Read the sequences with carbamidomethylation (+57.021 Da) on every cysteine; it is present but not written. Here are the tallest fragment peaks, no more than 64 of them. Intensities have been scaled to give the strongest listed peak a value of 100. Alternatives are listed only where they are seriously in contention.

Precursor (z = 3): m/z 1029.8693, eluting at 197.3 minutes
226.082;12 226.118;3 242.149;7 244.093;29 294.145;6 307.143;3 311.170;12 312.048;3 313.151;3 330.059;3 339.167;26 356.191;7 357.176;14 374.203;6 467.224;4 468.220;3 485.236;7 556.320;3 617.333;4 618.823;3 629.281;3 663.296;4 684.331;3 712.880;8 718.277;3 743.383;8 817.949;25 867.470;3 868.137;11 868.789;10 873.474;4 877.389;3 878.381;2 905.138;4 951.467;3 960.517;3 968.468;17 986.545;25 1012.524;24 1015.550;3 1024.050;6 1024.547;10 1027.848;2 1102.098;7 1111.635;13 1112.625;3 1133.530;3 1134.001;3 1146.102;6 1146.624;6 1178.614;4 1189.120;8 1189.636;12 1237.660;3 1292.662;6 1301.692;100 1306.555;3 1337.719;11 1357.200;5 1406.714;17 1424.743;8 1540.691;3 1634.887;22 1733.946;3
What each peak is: 226.082 b2-H2O | 226.118 int(QP) | 242.149 int(LQ) | 244.093 b2 | 313.151 int(PQS) | 339.167 b3-H2O | 356.191 int(NLQ) | 357.176 b3 | 467.224 b4-H2O | 485.236 b4 | 556.320 y9++ | 617.333 y5 | 712.880 y12++ | 817.949 y14++ | 867.470 y15++ | 1015.550 y18-NH3++ | 1024.050 y18++ | 1024.547 y18++ isotope | 1102.098 y20++ | 1111.635 y9 | 1189.120 y22++ | 1292.662 y24-H2O++ | 1301.692 y24++ | 1337.719 y11 | 1357.200 y25-NH3++ | 1424.743 y12 | 1634.887 y14 | 1733.946 y15
Ranking:
1. ENLQPQSSGVQGQVPISPEPLQRPEMLK picked at isotope +1 [0.90]
Mods: none | Elemental formula: C133H220N38O44S | Theoretical neutral mass: 3085.5866 Da | Explained intensity: 61% | Bonds covered: 12 of 27 | Source protein: CUE domain-containing protein 2 (CUEDC2, Q9H467) | Position in protein: 94-121 | Species: Homo sapiens | Order taken from the database: E1-N2, P5-Q6, G9-V10, Q11-Q13, P15-I16, P18-E19, P20-R23, P24-K28

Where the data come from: The analysed material came from Homo sapiens. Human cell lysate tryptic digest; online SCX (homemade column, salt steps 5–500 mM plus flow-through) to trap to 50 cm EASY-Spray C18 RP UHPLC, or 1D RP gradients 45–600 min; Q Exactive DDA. The sample: material: cell lysate tryptic digest; method: 1D RP UHPLC-MS/MS, 480 min gradient. Enzymatic digestion was performed using trypsin. Ion dissociation was performed by HCD.